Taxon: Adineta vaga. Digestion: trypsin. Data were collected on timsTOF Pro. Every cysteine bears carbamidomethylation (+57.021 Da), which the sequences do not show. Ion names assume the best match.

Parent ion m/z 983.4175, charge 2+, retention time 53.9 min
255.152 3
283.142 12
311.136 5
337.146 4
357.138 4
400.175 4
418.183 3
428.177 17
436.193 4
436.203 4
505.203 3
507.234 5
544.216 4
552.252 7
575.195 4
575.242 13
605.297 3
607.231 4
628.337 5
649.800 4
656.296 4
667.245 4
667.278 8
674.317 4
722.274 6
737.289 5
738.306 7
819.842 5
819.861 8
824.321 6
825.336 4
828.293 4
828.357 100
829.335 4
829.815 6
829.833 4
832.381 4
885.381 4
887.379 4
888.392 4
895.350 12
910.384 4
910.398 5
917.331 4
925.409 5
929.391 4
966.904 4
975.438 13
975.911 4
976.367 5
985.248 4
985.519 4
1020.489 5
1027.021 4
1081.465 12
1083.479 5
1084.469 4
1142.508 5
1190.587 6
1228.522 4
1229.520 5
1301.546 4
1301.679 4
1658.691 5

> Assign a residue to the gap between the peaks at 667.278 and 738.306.
Gap 71.028: alanine (A), residue mass 71.037.

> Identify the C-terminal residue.
It is arginine (R).

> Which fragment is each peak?
m/z 436.193: y3
m/z 507.234: y4
m/z 737.289: y6
m/z 824.321: y7
m/z 895.350: y8
m/z 1081.465: y10
m/z 1228.522: y11
m/z 828.357: y16^2
m/z 311.136: b2
m/z 552.252: b5
m/z 667.278: b6
m/z 738.306: b7
m/z 885.381: b8
m/z 1142.508: b11
m/z 418.183: y3-H2O
m/z 819.842: y16-NH3^2
m/z 283.142: a2
m/z 357.138: internal PSGD
m/z 428.177: internal PSGDA
m/z 575.242: internal PSGDAF
m/z 1229.520: y11 M+1

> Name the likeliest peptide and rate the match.
1) FYPSGDAFVSASDDATCR, high

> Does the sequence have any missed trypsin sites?
No, none.

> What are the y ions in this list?
y3, y4, y6, y7, y8, y10, y11 and y16.

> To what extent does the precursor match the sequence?
Calculated m/z 983.4178 implies an error of -0.3 ppm.